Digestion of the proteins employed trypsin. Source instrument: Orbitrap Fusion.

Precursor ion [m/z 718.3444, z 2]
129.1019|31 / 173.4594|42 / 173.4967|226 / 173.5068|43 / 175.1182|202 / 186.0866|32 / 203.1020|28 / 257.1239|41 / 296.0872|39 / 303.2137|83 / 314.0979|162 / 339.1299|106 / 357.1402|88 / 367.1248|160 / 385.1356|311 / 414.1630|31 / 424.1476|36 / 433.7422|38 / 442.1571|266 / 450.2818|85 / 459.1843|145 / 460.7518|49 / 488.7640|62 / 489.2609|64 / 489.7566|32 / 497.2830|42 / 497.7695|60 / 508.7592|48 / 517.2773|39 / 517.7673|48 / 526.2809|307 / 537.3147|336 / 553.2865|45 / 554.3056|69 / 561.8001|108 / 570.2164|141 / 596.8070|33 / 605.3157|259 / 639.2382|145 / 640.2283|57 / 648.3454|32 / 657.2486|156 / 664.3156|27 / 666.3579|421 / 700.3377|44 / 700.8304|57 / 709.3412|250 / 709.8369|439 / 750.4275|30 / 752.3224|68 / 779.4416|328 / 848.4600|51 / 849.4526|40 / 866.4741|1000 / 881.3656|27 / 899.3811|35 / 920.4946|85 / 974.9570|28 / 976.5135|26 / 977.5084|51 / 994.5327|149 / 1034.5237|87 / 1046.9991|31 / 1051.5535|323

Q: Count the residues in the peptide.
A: 13 residues.

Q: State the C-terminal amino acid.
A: Arginine (R)

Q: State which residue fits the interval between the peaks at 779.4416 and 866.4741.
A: Between the peaks lies a gap of 87.0325, matching serine (S), for which the residue mass is 87.0320.

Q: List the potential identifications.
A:
1) (-17.03)-QDSAGQSLESFKR	very high

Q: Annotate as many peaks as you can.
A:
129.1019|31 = n/a / 173.4594|42 = n/a / 173.4967|226 = n/a / 173.5068|43 = n/a / 175.1182|202 = y1 / 186.0866|32 = internal GQ / 203.1020|28 = n/a / 257.1239|41 = internal AGQ / 296.0872|39 = b3-18 / 303.2137|83 = y2 / 314.0979|162 = b3 / 339.1299|106 = n/a / 357.1402|88 = a4 / 367.1248|160 = b4-18 / 385.1356|311 = b4 / 414.1630|31 = a5 / 424.1476|36 = b5-18 / 433.7422|38 = y7^2+ / 442.1571|266 = b5 / 450.2818|85 = y3 / 459.1843|145 = n/a / 460.7518|49 = n/a / 488.7640|62 = y8-18^2+ / 489.2609|64 = y8-17^2+ / 489.7566|32 = n/a / 497.2830|42 = n/a / 497.7695|60 = y8^2+ / 508.7592|48 = n/a / 517.2773|39 = y9-18^2+ / 517.7673|48 = y9-17^2+ / 526.2809|307 = y9^2+ / 537.3147|336 = y4 / 553.2865|45 = y10-17^2+ / 554.3056|69 = n/a / 561.8001|108 = y10^2+ / 570.2164|141 = b6 / 596.8070|33 = y11-17^2+ / 605.3157|259 = y11^2+ / 639.2382|145 = b7-18 / 640.2283|57 = n/a / 648.3454|32 = y5-18 / 657.2486|156 = b7 / 664.3156|27 = n/a / 666.3579|421 = y5 / 700.3377|44 = n/a / 700.8304|57 = n/a / 709.3412|250 = prec-18^2+ / 709.8369|439 = prec-17^2+ / 750.4275|30 = n/a / 752.3224|68 = b8-18 / 779.4416|328 = y6 / 848.4600|51 = y7-18 / 849.4526|40 = y7-17 / 866.4741|1000 = y7 / 881.3656|27 = b9-18 / 899.3811|35 = b9 / 920.4946|85 = n/a / 974.9570|28 = n/a / 976.5135|26 = y8-18 / 977.5084|51 = y8-17 / 994.5327|149 = y8 / 1034.5237|87 = y9-17 / 1046.9991|31 = n/a / 1051.5535|323 = y9